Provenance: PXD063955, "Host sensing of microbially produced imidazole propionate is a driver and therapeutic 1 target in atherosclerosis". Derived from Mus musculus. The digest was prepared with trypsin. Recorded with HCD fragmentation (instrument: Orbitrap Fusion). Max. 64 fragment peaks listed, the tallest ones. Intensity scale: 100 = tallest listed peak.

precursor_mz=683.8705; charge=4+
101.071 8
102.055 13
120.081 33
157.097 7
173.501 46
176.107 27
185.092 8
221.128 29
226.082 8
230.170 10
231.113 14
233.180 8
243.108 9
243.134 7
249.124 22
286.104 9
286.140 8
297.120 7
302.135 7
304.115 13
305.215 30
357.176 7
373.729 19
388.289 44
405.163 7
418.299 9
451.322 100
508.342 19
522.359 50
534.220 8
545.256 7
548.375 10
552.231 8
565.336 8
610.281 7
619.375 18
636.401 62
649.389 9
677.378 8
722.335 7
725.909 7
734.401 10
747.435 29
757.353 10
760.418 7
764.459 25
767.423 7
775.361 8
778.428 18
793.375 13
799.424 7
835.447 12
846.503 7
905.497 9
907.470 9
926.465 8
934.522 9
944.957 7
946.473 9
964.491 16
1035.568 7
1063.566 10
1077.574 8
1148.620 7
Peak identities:
y1	451.32
y2	522.36
y3	636.40
y4	764.46
b2	249.12
b5	552.23
b7	722.34
b8	793.38
y3-NH3	619.38
y4-NH3	747.44
y5-NH3	846.50
y11-NH3²⁺	905.50
b2-H2O	231.11
b5-H2O	534.22
b8-H2O	775.36
b15-H2O²⁺	926.47
a2	221.13
internal GV	157.10
internal QN	243.11
internal IE	243.13
internal TSD-H2O	286.10
internal DVA	286.14
internal SDV	302.14
internal TSD	304.12
internal DVAA	357.18
internal TTSD	405.16
internal TDK[TMTpro]	649.39
internal DK[TMTpro]E	677.38
internal DK[TMTpro]EG	734.40
internal ETDK[TMTpro]	778.43
immonium Q	101.07
immonium E	102.06
immonium F	120.08
whole tag	305.22
Assignment: FTTSDVAAIETDK[TMTpro]EGVQNAK[TMTpro]
Confidence in the match: 90%
Modified residues: a TMTpro tag on K13 and a TMTpro tag on K20; Formula: C106[13C]14H196N26[15N]4O41; Theoretical neutral mass: 2731.4525 Da; Precursor mass error: +0.1 ppm; Share of listed intensity explained: 62%; Bonds covered: 8 of 19; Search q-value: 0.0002; Protein: Hexokinase-1 (Hk1, P17710); Neutral mass: 2731.453 Da